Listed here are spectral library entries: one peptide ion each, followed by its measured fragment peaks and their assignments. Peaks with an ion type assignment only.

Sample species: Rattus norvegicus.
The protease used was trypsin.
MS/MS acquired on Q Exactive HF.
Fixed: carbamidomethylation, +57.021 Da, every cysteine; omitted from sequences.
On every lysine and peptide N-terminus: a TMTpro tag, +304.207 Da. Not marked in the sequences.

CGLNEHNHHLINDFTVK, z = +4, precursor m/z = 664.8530
110.071 413 immonium H
120.081 212 immonium F
230.077 39 internal ND
251.150 30 internal HL
305.214 45 whole tag
451.320 685 y1+
465.245 26 b1+
522.266 78 b2+
550.388 460 y2+
635.352 59 b3+
651.436 345 y3+
749.394 62 b4+
798.504 68 y4+
878.435 153 b5+
913.533 34 y5+
987.499 35 a6+
1015.495 121 b6+
1027.573 47 y6+
1101.541 30 a7+
1129.537 267 b7+
1249.574 70 b8-NH3+
1266.597 578 b8+
1375.660 473 a9+
1386.632 82 b9-NH3+
1403.655 784 b9+
1488.744 185 a10+
1499.713 32 b10-NH3+
1516.739 455 b10+
1601.830 71 a11+
1629.824 182 b11+
1726.843 39 b12-NH3+
1743.865 206 b12+
1841.868 220 b13-NH3+
1858.893 999 b13+
1977.967 97 a14+
2005.963 55 b14+
2088.999 123 b15-H2O+
Est. probability: 0.99